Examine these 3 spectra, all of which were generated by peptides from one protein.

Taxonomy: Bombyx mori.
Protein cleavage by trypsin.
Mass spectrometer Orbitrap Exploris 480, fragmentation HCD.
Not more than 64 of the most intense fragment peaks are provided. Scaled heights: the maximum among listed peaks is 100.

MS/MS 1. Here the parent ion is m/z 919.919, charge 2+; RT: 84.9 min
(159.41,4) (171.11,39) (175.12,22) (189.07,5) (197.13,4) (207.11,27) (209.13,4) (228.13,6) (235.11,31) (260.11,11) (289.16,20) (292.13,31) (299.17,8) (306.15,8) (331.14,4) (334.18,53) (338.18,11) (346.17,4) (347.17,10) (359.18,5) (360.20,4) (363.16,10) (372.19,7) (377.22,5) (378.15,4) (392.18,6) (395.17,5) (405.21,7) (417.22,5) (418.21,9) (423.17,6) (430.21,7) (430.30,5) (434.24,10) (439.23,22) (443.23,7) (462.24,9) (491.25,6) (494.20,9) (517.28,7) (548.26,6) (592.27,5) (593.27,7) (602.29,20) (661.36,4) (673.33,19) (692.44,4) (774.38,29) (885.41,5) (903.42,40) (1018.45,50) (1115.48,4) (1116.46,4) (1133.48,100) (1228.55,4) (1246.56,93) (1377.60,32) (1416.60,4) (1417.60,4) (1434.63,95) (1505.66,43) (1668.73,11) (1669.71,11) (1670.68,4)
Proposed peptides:
1. VAYAGMLDDETAYTYR (99%)
Annotated peaks:
(159.41,4)[?] (171.11,39)[b2] (175.12,22)[y1] (189.07,5)[internal GM] (197.13,4)[?] (207.11,27)[internal AY-CO] (209.13,4)[?] (228.13,6)[?] (235.11,31)[internal AY] (260.11,11)[internal AGM] (289.16,20)[?] (292.13,31)[internal YAG] (299.17,8)[?] (306.15,8)[internal AYA] (331.14,4)[?] (334.18,53)[b3] (338.18,11)[y2] (346.17,4)[?] (347.17,10)[?] (359.18,5)[?] (360.20,4)[?] (363.16,10)[?] (372.19,7)[?] (377.22,5)[a4] (378.15,4)[?] (392.18,6)[?] (395.17,5)[?] (405.21,7)[b4] (417.22,5)[?] (418.21,9)[?] (423.17,6)[internal YAGM] (430.21,7)[?] (430.30,5)[?] (434.24,10)[a5] (439.23,22)[y3] (443.23,7)[?] (462.24,9)[b5] (491.25,6)[?] (494.20,9)[?] (517.28,7)[?] (548.26,6)[?] (592.27,5)[?] (593.27,7)[b6] (602.29,20)[y4] (661.36,4)[?] (673.33,19)[y5] (692.44,4)[?] (774.38,29)[y6] (885.41,5)[y7-H2O] (903.42,40)[y7] (1018.45,50)[y8] (1115.48,4)[y9-H2O] (1116.46,4)[?] (1133.48,100)[y9] (1228.55,4)[y10-H2O] (1246.56,93)[y10] (1377.60,32)[y11] (1416.60,4)[y12-H2O] (1417.60,4)[y12-NH3] (1434.63,95)[y12] (1505.66,43)[y13] (1668.73,11)[y14] (1669.71,11)[?] (1670.68,4)[?]

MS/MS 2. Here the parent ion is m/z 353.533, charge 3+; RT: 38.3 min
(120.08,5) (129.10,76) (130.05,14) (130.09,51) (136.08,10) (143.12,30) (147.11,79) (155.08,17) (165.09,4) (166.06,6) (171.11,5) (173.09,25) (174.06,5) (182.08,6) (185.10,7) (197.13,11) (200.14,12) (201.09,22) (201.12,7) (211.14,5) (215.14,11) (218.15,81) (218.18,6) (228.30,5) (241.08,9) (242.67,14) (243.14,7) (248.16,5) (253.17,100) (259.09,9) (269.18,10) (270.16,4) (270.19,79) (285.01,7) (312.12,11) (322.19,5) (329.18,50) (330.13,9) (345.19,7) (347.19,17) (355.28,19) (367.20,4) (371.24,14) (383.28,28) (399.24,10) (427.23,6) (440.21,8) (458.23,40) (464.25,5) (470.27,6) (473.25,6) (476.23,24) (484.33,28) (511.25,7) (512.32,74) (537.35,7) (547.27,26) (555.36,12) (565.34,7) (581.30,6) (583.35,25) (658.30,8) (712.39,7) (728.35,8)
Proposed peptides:
1. LRLEAEEAK (99%)
Annotated peaks:
(120.08,5)[?] (129.10,76)[y1-H2O] (130.05,14)[?] (130.09,51)[y1-NH3] (136.08,10)[?] (143.12,30)[?] (147.11,79)[y1] (155.08,17)[?] (165.09,4)[y3-H2O++] (166.06,6)[?] (171.11,5)[?] (173.09,25)[internal EA-CO] (174.06,5)[?] (182.08,6)[?] (185.10,7)[?] (197.13,11)[?] (200.14,12)[y2-H2O] (201.09,22)[internal EA] (201.12,7)[y2-NH3] (211.14,5)[?] (215.14,11)[internal LE-CO] (218.15,81)[y2] (218.18,6)[?] (228.30,5)[?] (241.08,9)[internal EE-H2O] (242.67,14)[?] (243.14,7)[internal LE] (248.16,5)[?] (253.17,100)[b2-NH3] (259.09,9)[internal EE] (269.18,10)[?] (270.16,4)[?] (270.19,79)[b2] (285.01,7)[?] (312.12,11)[internal EAE-H2O] (322.19,5)[?] (329.18,50)[y3-H2O] (330.13,9)[internal EAE] (345.19,7)[?] (347.19,17)[y3] (355.28,19)[a3] (367.20,4)[?] (371.24,14)[?] (383.28,28)[b3] (399.24,10)[internal RLE] (427.23,6)[?] (440.21,8)[?] (458.23,40)[y4-H2O] (464.25,5)[y8-H2O++] (470.27,6)[internal RLEA] (473.25,6)[y8++] (476.23,24)[y4] (484.33,28)[a4] (511.25,7)[?] (512.32,74)[b4] (537.35,7)[?] (547.27,26)[y5] (555.36,12)[a5] (565.34,7)[b5-H2O] (581.30,6)[?] (583.35,25)[b5] (658.30,8)[y6-H2O] (712.39,7)[b6] (728.35,8)[?]

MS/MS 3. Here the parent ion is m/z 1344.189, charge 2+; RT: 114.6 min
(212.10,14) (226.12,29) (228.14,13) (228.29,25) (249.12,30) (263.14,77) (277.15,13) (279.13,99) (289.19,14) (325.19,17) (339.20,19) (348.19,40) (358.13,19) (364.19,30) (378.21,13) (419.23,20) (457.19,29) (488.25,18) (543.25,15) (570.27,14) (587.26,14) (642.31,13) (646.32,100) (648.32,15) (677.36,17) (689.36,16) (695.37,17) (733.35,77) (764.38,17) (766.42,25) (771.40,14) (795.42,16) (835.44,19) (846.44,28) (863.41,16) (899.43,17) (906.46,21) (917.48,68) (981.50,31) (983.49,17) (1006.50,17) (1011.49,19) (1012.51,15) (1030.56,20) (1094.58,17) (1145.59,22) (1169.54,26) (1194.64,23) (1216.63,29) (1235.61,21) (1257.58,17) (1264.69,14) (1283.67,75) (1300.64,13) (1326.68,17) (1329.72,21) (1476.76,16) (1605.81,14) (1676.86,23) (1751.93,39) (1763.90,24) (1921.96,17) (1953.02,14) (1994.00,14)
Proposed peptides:
1. TFVYLAASASAEFIADIALSPMEAAK (99%)
Annotated peaks:
(212.10,14)[?] (226.12,29)[?] (228.14,13)[?] (228.29,25)[?] (249.12,30)[b2] (263.14,77)[?] (277.15,13)[?] (279.13,99)[?] (289.19,14)[y3] (325.19,17)[?] (339.20,19)[?] (348.19,40)[b3] (358.13,19)[?] (364.19,30)[?] (378.21,13)[?] (419.23,20)[?] (457.19,29)[?] (488.25,18)[?] (543.25,15)[?] (570.27,14)[?] (587.26,14)[?] (642.31,13)[?] (646.32,100)[y6] (648.32,15)[?] (677.36,17)[b6-H2O] (689.36,16)[?] (695.37,17)[b6] (733.35,77)[y7] (764.38,17)[?] (766.42,25)[b7] (771.40,14)[?] (795.42,16)[?] (835.44,19)[b8-H2O] (846.44,28)[y8] (863.41,16)[?] (899.43,17)[?] (906.46,21)[b9-H2O] (917.48,68)[y9] (981.50,31)[?] (983.49,17)[?] (1006.50,17)[?] (1011.49,19)[?] (1012.51,15)[?] (1030.56,20)[y10] (1094.58,17)[?] (1145.59,22)[y11] (1169.54,26)[?] (1194.64,23)[?] (1216.63,29)[y12] (1235.61,21)[?] (1257.58,17)[?] (1264.69,14)[?] (1283.67,75)[?] (1300.64,13)[?] (1326.68,17)[?] (1329.72,21)[y13] (1476.76,16)[y14] (1605.81,14)[y15] (1676.86,23)[y16] (1751.93,39)[?] (1763.90,24)[y17] (1921.96,17)[y19] (1953.02,14)[?] (1994.00,14)[?]

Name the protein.
Phosphate carrier protein, mitochondrial (733022, Q1HPL2).

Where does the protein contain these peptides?
VAYAGMLDDETAYTYR (138-153), TFVYLAASASAEFIADIALSPMEAAK (154-179), LRLEAEEAK (348-356).

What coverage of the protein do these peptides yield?
Covered residues: 51/358 (14%).